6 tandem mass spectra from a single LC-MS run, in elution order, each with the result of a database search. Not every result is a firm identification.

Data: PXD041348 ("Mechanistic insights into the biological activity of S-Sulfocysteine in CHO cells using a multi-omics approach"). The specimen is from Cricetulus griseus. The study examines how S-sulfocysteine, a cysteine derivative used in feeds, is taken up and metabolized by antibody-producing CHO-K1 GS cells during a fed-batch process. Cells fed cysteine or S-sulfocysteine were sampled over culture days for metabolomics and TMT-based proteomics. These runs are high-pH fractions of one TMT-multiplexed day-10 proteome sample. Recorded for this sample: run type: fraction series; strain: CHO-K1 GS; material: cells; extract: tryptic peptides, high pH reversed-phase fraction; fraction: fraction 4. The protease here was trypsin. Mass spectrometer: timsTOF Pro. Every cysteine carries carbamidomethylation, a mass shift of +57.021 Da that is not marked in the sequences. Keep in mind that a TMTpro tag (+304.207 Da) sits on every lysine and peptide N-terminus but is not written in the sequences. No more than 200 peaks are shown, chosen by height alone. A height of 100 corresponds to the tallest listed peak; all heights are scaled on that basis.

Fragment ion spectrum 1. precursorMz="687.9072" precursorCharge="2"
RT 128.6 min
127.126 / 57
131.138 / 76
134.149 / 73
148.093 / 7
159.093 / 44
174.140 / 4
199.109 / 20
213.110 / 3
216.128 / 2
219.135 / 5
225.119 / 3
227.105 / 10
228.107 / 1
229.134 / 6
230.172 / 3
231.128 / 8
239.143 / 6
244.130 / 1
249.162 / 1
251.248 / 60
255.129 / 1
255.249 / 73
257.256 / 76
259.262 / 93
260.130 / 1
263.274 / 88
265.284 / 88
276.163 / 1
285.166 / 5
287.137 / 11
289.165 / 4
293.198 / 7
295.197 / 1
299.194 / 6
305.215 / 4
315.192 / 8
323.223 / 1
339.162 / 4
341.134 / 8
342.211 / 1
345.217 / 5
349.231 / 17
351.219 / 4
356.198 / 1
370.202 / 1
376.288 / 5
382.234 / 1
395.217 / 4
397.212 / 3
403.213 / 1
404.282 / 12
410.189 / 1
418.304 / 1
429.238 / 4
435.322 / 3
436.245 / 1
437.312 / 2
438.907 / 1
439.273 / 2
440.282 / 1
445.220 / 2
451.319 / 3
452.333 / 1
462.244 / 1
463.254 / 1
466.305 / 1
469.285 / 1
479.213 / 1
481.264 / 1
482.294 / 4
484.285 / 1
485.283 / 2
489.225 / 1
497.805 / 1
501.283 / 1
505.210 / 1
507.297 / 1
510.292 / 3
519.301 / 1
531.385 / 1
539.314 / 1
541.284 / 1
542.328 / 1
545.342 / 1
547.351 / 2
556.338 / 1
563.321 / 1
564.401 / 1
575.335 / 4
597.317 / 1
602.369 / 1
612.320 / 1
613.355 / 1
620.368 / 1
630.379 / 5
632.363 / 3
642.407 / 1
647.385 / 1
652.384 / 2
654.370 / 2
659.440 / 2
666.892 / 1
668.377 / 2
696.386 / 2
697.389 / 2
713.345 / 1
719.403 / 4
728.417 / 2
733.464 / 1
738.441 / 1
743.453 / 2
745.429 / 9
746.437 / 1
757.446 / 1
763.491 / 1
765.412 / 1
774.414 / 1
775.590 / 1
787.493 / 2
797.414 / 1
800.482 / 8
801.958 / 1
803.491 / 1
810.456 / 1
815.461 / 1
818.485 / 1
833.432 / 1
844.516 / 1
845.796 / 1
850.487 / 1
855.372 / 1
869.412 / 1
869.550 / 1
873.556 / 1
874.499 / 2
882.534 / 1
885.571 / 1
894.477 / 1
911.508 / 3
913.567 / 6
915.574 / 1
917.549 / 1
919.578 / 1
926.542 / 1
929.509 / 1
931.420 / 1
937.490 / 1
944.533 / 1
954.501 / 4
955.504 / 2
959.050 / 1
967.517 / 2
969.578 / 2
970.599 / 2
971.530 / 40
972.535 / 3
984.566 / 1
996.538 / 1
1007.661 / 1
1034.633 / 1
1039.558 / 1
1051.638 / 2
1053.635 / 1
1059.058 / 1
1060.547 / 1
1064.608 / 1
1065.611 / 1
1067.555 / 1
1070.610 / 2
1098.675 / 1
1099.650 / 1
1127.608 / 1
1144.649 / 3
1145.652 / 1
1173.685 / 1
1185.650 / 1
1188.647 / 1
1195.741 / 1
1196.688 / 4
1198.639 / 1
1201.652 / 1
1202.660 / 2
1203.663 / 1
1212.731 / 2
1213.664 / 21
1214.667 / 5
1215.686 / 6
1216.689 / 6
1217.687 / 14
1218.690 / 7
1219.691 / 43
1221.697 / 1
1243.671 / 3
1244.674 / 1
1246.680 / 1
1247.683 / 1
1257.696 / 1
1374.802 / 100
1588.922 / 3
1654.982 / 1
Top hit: VPELGLWTR
Conf.: leaning
Fragment matches: 276.163 y2, 462.244 y3, 575.335 y4, 632.363 y5, 745.429 y6, 971.530 y8, 404.282 b1, 630.379 b3, 743.453 b4, 800.482 b5, 913.567 b6, 1099.650 b7, 445.220 y3-NH3, 728.417 y6-NH3, 954.501 y8-NH3, 376.288 a1, 885.571 a6, 1374.802 p, 159.093 Imm-W, 305.215 tag ion, 127.126 reporter ion, 131.138 reporter ion, 134.149 reporter ion, 746.437 y6 13C, 955.504 y8-NH3 13C, 972.535 y8 13C

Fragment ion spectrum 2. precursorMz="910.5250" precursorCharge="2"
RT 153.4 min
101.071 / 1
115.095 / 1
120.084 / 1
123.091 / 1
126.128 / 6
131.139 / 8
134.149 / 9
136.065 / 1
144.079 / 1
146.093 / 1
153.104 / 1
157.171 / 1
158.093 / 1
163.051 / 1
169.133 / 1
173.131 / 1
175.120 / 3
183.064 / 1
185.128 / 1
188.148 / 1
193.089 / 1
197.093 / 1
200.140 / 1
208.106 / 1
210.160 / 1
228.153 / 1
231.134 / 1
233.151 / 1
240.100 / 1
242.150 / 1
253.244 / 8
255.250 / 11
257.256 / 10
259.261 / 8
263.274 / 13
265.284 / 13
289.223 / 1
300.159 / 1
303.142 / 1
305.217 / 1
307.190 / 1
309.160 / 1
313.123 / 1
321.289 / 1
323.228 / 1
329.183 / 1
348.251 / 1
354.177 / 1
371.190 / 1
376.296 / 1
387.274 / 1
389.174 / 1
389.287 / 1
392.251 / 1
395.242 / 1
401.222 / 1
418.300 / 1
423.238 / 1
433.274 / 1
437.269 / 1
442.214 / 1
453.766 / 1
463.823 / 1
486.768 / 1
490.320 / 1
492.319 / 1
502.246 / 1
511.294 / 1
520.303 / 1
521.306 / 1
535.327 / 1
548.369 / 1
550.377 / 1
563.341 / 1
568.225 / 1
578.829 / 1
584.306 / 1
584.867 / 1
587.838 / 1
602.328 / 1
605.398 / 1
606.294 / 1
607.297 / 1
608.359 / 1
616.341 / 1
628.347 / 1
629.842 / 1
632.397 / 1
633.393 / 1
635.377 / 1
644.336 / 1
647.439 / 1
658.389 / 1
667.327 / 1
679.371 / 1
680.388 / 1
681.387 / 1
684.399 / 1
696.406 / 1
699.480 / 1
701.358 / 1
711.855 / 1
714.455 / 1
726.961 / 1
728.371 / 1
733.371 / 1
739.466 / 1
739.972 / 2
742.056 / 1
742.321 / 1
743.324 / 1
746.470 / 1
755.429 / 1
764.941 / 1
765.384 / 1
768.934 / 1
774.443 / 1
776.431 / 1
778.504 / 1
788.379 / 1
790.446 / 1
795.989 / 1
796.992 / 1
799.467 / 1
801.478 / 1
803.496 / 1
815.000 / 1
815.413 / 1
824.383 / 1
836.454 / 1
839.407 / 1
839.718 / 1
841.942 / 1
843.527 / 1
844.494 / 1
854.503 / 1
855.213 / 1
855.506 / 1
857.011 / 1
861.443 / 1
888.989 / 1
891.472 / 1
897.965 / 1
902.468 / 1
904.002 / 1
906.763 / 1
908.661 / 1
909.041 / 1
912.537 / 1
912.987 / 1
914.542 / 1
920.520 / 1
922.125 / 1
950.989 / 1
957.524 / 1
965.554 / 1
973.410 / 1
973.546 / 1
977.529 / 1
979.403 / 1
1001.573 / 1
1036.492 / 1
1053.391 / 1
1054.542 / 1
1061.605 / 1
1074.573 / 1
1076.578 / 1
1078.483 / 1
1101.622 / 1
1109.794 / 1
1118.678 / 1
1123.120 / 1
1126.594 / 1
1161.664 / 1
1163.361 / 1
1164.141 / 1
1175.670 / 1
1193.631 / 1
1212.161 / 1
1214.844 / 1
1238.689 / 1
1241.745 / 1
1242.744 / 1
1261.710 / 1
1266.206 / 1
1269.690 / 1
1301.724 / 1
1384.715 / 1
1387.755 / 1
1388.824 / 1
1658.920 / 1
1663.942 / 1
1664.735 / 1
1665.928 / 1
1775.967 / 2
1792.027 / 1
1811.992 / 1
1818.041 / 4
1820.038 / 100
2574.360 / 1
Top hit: QSLLCATLQNVLR
Conf.: fairly confident
PTMs: only the fixed ones
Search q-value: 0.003
Fragment matches: 175.120 y1, 387.274 y3, 914.542 y8, 1074.573 y9, 1387.755 y12, 433.274 b1, 520.303 b2, 633.393 b3, 746.470 b4, 977.529 b6, 158.093 y1-NH3, 1301.724 b9-H2O, 492.319 a2, 605.398 a3, 1820.038 p, 101.071 Imm-Q, 305.217 tag ion, 126.128 reporter ion, 131.139 reporter ion, 134.149 reporter ion

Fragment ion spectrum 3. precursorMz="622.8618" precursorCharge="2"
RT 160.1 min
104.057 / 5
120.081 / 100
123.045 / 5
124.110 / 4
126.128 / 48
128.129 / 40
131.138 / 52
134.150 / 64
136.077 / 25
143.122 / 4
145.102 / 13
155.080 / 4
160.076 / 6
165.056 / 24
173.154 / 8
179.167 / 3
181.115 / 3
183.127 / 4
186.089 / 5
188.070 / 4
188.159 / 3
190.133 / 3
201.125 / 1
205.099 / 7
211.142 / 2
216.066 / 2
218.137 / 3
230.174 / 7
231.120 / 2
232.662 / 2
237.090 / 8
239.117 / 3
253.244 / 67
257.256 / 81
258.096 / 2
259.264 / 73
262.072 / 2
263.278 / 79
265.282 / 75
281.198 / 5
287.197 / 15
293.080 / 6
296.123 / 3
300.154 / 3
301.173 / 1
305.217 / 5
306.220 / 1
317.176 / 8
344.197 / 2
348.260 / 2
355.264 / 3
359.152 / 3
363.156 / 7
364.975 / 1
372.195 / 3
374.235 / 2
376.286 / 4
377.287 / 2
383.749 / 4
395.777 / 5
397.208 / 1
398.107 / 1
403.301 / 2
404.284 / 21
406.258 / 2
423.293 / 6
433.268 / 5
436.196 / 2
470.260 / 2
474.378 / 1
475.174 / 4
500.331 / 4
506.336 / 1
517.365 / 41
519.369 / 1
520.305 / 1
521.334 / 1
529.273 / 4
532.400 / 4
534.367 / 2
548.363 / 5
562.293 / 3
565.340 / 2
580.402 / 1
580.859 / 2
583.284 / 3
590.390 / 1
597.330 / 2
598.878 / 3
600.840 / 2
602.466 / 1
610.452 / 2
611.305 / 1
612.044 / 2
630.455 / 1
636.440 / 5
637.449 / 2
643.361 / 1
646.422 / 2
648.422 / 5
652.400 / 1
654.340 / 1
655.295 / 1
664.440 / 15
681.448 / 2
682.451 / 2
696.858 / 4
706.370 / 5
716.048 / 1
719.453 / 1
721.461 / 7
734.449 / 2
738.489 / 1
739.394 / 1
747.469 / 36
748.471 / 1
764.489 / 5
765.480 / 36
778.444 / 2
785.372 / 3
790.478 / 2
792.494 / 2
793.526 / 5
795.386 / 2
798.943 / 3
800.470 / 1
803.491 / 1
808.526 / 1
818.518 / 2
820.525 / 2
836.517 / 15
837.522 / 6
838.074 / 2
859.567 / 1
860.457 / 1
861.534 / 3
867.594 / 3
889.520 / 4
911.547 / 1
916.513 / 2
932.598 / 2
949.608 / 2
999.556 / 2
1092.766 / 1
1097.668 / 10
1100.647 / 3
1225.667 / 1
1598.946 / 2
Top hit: VLFTALNY
Conf.: confident
PTMs: only the fixed ones
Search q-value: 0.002
Fragment matches: 296.123 y2, 404.284 b1, 517.365 b2, 765.480 b4, 836.517 b5, 949.608 b6, 646.422 b3-H2O, 747.469 b4-H2O, 376.286 a1, 636.440 a3, 808.526 a5, 120.081 Imm-F, 136.077 Imm-Y, 126.128 reporter ion, 128.129 reporter ion, 131.138 reporter ion, 134.150 reporter ion, 377.287 a1 13C, 637.449 a3 13C, 748.471 b4-H2O 13C, 837.522 b5 13C

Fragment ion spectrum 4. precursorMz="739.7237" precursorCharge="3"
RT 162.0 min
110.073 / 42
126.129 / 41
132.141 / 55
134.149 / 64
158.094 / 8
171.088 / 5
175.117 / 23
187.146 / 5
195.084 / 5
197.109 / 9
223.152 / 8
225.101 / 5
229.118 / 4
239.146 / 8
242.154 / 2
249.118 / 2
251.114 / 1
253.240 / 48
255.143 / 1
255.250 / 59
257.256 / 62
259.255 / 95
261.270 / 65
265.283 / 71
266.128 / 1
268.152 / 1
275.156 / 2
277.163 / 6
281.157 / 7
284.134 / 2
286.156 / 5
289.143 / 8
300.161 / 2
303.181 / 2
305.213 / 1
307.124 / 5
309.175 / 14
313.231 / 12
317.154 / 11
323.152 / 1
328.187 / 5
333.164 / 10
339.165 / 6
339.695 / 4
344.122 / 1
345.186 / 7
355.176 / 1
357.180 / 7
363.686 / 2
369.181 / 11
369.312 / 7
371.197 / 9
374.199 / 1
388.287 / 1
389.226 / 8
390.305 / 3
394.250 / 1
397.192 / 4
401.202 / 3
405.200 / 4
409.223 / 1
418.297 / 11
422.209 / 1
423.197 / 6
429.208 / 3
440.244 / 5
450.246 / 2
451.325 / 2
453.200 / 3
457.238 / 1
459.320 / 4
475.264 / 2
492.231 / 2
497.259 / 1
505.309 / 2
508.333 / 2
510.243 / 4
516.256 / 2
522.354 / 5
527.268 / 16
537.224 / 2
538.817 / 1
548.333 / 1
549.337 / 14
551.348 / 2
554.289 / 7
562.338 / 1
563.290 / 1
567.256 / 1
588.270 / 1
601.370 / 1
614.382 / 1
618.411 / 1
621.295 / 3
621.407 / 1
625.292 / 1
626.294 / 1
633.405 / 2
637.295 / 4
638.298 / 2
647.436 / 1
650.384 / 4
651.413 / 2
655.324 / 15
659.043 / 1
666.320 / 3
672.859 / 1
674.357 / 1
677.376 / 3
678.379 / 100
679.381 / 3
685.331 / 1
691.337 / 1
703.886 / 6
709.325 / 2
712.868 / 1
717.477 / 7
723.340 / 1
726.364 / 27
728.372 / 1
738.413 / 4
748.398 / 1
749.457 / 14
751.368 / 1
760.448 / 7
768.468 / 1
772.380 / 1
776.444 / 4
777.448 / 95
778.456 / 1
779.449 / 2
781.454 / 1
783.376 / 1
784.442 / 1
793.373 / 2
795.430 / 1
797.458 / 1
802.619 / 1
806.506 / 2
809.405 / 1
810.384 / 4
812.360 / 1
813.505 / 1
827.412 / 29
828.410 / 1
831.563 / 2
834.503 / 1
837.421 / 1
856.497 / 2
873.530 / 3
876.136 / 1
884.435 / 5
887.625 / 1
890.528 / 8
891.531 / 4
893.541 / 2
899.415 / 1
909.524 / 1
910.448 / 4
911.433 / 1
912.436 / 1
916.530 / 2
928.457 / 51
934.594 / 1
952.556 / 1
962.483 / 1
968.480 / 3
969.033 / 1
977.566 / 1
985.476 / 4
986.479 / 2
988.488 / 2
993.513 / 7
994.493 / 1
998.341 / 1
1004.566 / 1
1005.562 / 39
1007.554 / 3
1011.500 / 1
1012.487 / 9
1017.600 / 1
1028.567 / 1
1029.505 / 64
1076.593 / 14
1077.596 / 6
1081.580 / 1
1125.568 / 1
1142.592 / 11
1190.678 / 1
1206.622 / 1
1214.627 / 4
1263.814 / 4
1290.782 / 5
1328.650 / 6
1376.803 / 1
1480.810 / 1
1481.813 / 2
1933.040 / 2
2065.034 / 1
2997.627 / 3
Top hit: no reliable match

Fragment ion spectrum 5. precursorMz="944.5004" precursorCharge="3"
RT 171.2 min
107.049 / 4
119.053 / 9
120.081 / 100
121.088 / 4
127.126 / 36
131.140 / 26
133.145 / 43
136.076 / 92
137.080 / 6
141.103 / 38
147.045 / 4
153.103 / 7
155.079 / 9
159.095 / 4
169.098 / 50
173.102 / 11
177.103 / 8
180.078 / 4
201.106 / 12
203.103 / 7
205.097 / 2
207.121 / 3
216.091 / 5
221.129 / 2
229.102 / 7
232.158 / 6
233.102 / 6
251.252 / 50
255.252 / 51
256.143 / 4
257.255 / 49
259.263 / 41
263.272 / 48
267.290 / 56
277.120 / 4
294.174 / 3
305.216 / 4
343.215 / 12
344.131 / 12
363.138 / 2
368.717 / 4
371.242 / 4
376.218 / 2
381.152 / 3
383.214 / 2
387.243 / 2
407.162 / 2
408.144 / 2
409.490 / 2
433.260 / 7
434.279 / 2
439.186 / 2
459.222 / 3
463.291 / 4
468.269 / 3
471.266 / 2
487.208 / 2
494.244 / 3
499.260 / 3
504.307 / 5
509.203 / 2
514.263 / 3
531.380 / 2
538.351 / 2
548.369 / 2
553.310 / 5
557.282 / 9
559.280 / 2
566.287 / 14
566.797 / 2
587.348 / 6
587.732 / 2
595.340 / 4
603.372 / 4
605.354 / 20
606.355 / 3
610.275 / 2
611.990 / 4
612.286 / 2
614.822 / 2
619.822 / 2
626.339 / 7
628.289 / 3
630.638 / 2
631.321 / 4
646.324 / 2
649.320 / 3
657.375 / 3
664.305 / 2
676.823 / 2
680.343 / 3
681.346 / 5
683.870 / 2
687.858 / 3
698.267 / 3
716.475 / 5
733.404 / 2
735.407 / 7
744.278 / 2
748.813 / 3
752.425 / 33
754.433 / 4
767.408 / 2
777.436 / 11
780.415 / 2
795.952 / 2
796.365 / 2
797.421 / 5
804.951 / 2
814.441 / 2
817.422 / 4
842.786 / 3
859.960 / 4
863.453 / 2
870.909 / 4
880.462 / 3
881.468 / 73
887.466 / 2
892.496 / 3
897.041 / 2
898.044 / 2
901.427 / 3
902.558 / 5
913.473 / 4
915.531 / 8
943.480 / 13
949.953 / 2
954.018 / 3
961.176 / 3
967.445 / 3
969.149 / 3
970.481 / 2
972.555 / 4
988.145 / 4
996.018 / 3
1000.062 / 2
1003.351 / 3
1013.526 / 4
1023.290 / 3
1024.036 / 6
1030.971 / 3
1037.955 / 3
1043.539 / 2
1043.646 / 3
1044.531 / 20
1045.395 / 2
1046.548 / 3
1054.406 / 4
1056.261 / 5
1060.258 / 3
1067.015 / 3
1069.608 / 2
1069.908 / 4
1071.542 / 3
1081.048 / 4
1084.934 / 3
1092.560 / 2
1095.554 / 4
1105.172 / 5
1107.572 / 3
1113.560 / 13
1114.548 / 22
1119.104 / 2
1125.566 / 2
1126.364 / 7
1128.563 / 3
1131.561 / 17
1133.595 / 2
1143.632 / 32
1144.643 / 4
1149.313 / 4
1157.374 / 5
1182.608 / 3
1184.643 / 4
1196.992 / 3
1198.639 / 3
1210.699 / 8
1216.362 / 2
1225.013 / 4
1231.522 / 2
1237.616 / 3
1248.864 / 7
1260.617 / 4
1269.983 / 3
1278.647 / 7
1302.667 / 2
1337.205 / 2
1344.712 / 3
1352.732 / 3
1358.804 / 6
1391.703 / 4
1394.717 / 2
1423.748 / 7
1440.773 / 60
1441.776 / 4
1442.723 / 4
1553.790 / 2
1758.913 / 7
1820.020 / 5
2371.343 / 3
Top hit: QATFEYSFIPAEPMGGRPFGLVI
Conf.: fairly confident
PTMs: only the fixed ones
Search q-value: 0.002
Fragment matches: 915.531 y9, 1143.632 y11, 1440.773 y14, 777.436 y15(2+), 504.307 b2, 605.354 b3, 752.425 b4, 881.468 b5, 1044.531 b6, 1131.561 b7, 1278.647 b8, 1391.703 b9, 1423.748 y14-NH3, 587.348 b3-H2O, 735.407 b4-NH3, 863.453 b5-H2O, 1113.560 b7-H2O, 1114.548 b7-NH3, 1260.617 b8-H2O, 141.103 internal PA-CO, 169.098 internal PA, 177.103 internal FG-CO, 201.106 internal PM-CO, 205.097 internal FG, 229.102 internal PM, 277.120 internal FE, 120.081 Imm-F, 136.076 Imm-Y, 305.216 tag ion, 127.126 reporter ion, 131.140 reporter ion, 133.145 reporter ion, 137.080 Imm-Y 13C, 606.355 b3 13C, 1144.643 y11 13C, 1441.776 y14 13C

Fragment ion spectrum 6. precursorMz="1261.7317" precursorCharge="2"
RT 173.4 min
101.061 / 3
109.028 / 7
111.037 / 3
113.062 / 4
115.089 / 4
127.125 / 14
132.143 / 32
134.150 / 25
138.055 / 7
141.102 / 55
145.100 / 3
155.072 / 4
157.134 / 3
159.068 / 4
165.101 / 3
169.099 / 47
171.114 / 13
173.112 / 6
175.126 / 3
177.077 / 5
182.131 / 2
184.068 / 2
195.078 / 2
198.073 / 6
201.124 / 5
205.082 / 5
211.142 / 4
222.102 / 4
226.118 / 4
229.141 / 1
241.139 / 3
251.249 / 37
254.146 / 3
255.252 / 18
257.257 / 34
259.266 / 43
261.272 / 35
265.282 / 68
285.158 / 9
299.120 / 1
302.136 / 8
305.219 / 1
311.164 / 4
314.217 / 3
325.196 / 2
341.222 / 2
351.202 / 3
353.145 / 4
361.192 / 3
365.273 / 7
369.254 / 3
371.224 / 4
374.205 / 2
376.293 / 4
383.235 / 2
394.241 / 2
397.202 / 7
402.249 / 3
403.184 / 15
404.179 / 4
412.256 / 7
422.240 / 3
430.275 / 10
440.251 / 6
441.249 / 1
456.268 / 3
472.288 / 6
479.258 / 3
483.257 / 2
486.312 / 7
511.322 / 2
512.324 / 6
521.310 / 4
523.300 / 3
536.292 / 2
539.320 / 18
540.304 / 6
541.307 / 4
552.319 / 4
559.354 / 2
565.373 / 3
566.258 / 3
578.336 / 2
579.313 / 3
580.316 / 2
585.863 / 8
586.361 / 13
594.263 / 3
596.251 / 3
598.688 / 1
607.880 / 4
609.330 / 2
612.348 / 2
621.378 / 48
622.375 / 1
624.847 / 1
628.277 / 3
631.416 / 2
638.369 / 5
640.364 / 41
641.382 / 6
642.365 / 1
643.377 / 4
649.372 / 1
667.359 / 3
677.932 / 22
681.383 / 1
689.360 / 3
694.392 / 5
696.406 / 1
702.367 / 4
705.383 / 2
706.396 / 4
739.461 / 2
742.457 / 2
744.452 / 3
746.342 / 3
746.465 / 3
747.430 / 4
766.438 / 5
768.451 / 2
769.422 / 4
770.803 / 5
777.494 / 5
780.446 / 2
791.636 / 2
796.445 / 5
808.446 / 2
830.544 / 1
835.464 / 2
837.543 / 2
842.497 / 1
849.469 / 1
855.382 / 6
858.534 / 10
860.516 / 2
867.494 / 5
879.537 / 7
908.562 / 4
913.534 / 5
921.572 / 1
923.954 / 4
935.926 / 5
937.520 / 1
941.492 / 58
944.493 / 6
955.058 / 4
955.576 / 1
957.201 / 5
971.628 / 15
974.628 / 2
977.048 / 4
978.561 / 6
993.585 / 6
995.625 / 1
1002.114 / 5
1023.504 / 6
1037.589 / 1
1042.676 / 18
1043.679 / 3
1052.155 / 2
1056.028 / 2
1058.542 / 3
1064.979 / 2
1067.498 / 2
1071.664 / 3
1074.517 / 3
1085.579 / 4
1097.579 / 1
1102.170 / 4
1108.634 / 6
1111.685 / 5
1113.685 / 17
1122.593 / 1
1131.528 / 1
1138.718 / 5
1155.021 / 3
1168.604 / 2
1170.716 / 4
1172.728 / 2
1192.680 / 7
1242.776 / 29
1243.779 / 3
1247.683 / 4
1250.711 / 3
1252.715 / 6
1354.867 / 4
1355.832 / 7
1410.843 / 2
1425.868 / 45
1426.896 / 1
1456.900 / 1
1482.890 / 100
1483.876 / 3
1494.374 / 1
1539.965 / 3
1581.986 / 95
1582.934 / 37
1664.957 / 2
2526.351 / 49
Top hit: VGGINLLAAGAIAGVPAASLVTPAD
Conf.: confident
PTMs: only the fixed ones
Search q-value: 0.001
Fragment matches: 205.082 y2, 302.136 y3, 403.184 y4, 702.367 y7, 941.492 y10, 1097.579 y12, 1168.604 y13, 631.416 b4, 858.534 b6, 971.628 b7, 1042.676 b8, 1113.685 b9, 1170.716 b10, 1425.868 b13, 1482.890 b14, 1581.986 b15, 376.293 a1, 830.544 a6, 1252.715 p-H2O(2+), 285.158 internal GIN, 412.256 internal NLLA, 440.251 internal PAASL, 539.320 internal PAASLV, 127.125 reporter ion, 132.143 reporter ion, 134.150 reporter ion, 1043.679 b8 13C